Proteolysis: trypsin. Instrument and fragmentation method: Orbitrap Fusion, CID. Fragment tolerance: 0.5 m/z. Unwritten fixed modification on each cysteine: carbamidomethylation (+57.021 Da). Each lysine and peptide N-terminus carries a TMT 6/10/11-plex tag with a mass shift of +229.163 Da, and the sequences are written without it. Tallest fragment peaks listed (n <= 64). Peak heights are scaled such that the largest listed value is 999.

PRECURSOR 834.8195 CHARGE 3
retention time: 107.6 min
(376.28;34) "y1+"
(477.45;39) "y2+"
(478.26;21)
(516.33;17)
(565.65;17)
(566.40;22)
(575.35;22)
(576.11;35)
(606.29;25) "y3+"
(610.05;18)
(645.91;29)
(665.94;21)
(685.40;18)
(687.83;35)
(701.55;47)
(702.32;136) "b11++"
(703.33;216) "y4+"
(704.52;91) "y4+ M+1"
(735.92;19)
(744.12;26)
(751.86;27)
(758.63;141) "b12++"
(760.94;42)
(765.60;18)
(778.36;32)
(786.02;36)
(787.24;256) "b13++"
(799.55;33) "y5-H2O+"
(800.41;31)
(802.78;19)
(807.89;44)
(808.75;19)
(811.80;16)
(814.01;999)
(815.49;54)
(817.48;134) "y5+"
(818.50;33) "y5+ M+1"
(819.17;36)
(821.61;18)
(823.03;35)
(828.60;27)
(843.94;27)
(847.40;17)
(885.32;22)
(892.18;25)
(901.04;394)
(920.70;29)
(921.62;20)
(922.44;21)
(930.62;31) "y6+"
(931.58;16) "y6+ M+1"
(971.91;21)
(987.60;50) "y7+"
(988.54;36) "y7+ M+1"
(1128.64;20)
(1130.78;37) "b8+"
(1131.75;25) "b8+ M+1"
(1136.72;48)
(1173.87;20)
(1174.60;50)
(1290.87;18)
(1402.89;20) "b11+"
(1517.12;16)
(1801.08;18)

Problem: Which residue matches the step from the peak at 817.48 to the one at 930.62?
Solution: Measured gap 113.14 versus residue mass 113.08: a match to leucine or isoleucine (L/I).

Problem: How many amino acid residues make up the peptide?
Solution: 19 residues in total.

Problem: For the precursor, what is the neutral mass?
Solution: 2501.437 Da. Working: subtract the proton mass 1.00728 from the m/z, then multiply by 3.

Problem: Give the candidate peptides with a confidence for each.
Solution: RIGNTLFVSGQIGINPETK (firm)

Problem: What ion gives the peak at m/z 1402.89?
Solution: The ion b11+ gives the peak at m/z 1402.89; it corresponds to the first 11 residues (RIGNTLFVSGQ), charge 1+.

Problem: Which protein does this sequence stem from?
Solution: RidA family protein (PAPYR_7862, A0ABQ8UC34), residues 18 to 36.